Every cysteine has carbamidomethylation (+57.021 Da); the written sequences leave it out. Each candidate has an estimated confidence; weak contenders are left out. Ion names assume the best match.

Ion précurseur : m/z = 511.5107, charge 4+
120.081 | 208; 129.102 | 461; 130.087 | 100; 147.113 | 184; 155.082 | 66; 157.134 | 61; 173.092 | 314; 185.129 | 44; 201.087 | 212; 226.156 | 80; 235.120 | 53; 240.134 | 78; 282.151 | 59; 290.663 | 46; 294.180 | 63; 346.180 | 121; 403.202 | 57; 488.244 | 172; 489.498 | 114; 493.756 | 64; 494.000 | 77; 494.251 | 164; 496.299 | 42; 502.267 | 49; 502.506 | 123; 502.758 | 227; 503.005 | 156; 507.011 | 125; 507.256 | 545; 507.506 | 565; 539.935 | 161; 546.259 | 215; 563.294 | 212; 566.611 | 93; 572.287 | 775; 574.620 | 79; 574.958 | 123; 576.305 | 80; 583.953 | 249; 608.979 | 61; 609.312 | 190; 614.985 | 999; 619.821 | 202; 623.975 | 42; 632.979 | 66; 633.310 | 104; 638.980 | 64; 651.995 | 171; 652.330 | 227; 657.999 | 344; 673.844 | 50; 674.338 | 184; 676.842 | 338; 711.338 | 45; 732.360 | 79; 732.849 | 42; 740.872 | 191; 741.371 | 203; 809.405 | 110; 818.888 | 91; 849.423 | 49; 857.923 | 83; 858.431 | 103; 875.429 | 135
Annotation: imm F at 120.08, y(1)-H2O+ at 129.10, y(1)-NH3+ at 130.09, y(1)+ at 147.11, a(2)+ at 173.09, b(2)+ at 201.09, internal KP at 226.16, internal PH at 235.12, b(5)++ at 282.15, y(2)+ at 294.18, b(6)++ at 346.18, b(7)++ at 403.20, y(12)+++ at 494.25, parent-H2O++++ at 507.01, parent-NH3++++ at 507.26, parent-NH3++++ isotope at 507.51, y(13)+++ at 539.94, b(14)+++ at 546.26, b(5)+ at 563.29, y(14)+++ at 572.29, y(9)++ at 576.31, b(15)+++ at 583.95, y(15)+++ at 614.99, y(10)++ at 619.82, b(16)+++ at 632.98, b(16)+++ isotope at 633.31, y(16)+++ at 658.00, y(11)++ at 676.84, y(12)-NH3++ at 732.36, y(12)++ at 740.87, y(12)++ isotope at 741.37, y(13)++ at 809.41, b(14)++ at 818.89, y(14)-NH3++ at 849.42, y(14)++ at 857.92, y(14)++ isotope at 858.43, b(15)++ at 875.43
Top candidate: AEKPHQNSCNSVRQLFK (99%)
Modifications: only the fixed ones; Formula: C86H139N29O27S; Calculated mass: 2042.0116 Da; Error: +1.0 ppm; Backbone bonds with an ion: 11 of 16; Observed mass: 2042.014 Da

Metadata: Experimental condition: run type: standard. Which fragmentation method? HCD. Material: synthetic peptides.